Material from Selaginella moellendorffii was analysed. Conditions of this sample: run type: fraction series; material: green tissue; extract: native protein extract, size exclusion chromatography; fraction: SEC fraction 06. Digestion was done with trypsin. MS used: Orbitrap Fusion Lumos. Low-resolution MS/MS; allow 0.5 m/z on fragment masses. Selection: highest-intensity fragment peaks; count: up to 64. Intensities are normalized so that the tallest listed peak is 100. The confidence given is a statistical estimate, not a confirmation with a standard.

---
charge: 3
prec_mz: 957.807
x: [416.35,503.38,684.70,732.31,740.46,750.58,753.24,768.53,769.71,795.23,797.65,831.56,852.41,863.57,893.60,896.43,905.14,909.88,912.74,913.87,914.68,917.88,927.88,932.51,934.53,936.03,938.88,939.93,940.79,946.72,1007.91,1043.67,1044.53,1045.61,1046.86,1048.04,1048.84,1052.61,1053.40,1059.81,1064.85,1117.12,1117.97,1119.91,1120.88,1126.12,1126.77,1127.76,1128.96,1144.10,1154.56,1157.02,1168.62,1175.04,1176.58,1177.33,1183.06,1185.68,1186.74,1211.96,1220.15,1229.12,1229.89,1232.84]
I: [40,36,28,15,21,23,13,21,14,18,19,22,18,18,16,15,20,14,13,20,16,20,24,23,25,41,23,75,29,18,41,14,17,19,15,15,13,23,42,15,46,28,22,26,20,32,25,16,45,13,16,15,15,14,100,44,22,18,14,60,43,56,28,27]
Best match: TATSFIFPTTGTGAWESALTNTLSPGDK
Certainty: 90%
Theoretical neutral mass: 2870.3974 Da | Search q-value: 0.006 | Measured neutral mass: 2870.399 Da
Annotation: y4 = 416.35, y5 = 503.38, y8 = 831.56, y9 = 932.51, y10 = 1045.61, y21++ = 1052.61, y22++ = 1126.12, y23++ = 1183.06, b7 = 768.53, b18++ = 913.87, b22++ = 1128.96, b18-H2O++ = 905.14, b7 isotope = 769.71